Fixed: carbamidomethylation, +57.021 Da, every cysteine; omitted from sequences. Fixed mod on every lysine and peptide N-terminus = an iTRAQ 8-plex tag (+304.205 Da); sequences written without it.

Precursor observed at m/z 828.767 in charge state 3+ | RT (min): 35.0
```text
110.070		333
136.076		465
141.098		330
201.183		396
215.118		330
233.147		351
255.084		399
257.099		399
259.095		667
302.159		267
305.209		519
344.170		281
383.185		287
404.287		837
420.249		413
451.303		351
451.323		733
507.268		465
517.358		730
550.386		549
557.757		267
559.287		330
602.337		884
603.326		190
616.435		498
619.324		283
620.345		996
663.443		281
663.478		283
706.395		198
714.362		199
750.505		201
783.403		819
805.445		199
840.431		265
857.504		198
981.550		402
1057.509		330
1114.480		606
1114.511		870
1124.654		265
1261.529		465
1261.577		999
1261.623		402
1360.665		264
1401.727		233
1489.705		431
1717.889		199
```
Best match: DSIYGCGGFVEASSSLVK
P(correct): 0.99
PTMs: only the fixed ones; Theoretical neutral mass: 2483.2827 Da; Intensity explained: 39%; Backbone bonds with an ion: 12 of 17; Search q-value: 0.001; Observed mass: 2483.279 Da; Residues whose order the peaks leave open: D1-S2, Y4-G5, C6-G7, A12-S14
Peak identities: imm Y (136.076) | y1 (451.323) | b2 (507.268) | y2 (550.386) | b3-18 (602.337) | b3 (620.345) | y3 (663.478) | y4 (750.505) | b5 (840.431) | b7 (1057.509) | b8 (1114.511) | y8 (1124.654) | b9 (1261.577) | b10 (1360.665) | b11 (1489.705)

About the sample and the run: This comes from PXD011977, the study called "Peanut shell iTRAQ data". The sample material stems from Arachis hypogaea. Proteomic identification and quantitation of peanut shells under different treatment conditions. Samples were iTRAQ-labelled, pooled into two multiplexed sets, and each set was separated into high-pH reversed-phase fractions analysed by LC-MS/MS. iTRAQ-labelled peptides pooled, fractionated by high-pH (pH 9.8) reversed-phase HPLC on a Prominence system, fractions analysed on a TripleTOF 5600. Experimental condition: run type: fraction series; material: shell; extract: high-pH reversed-phase peptide fraction; itraq channels: mixed treatment conditions. Proteolysis: trypsin. Acquisition instrument: TripleTOF 5600.